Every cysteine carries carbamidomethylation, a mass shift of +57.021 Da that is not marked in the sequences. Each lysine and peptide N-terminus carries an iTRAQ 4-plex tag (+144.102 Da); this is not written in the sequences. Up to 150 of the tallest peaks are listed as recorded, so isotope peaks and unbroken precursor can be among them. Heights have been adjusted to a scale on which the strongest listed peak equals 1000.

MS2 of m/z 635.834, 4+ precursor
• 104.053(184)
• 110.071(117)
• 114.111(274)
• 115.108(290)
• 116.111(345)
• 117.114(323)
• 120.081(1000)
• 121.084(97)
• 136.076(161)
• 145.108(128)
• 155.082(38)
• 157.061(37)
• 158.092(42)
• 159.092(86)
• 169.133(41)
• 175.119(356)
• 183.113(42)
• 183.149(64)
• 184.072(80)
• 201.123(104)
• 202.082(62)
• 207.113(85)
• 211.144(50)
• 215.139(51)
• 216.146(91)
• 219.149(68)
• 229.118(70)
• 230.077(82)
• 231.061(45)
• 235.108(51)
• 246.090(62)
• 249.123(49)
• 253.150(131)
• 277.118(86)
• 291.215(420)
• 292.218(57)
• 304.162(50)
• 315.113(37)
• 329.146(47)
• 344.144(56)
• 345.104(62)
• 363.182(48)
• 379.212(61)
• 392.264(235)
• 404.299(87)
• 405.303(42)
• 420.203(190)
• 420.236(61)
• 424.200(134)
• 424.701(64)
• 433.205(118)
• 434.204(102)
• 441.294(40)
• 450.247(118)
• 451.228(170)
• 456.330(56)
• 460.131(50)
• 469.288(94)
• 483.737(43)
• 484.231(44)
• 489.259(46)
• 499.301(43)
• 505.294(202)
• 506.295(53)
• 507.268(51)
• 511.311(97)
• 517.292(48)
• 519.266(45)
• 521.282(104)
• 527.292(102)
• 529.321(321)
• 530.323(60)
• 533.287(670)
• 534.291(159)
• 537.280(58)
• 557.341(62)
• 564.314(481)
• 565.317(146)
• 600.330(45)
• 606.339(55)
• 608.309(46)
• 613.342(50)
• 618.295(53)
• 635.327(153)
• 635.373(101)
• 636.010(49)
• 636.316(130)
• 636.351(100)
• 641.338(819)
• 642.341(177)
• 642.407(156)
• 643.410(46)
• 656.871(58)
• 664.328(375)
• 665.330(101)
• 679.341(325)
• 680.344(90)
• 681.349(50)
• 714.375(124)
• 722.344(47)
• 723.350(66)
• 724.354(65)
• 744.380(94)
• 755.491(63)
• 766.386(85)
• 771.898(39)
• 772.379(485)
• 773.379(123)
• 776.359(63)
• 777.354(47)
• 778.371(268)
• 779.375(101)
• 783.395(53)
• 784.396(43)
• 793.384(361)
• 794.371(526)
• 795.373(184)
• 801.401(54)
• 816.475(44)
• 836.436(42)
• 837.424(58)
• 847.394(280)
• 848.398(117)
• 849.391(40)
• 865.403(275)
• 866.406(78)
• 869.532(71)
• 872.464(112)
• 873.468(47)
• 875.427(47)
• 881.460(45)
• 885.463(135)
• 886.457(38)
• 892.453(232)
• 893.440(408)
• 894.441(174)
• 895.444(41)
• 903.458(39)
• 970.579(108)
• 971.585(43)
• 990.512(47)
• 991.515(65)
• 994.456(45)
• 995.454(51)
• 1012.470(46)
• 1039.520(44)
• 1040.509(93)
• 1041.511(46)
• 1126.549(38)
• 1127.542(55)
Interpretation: DGPLNMILDDGGDLTNLIHTK (confidence 99%)
Modifications: only the fixed ones
Calculated monoisotopic mass: 2539.3196 Da
Matched intensity: 30%
Neutral mass: 2539.307 Da
Order taken from the database: D1-L4, G11-L14
Peak annotations: 104.053 imm. M, 110.071 imm. H, 114.111 tag reporter, 115.108 tag reporter, 116.111 tag reporter, 117.114 tag reporter, 145.108 whole tag, 230.077 int DGG, 291.215 y1, 292.218 y1 M+1, 344.144 int LDD, 345.104 int DDGG, 392.264 y2, 499.301 a4, 511.311 y3-18, 527.292 b4, 529.321 y3, 530.323 y3 M+1, 613.342 a5, 641.338 b5, 642.341 b5 M+1, 642.407 y4, 643.410 y4 M+1, 656.871 y11^2, 744.380 a6, 755.491 y5, 771.898 y13^2, 772.379 b6, 773.379 b6 M+1, 869.532 y6, 885.463 b7, 970.579 y7, 971.585 y7 M+1

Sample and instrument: The origin of the sample is Mus musculus. Recorded for this sample: material: sperm; itraq mix: Cmtm4 knockout and wild type. The proteins underwent trypsin digestion. Data acquired on Q Exactive.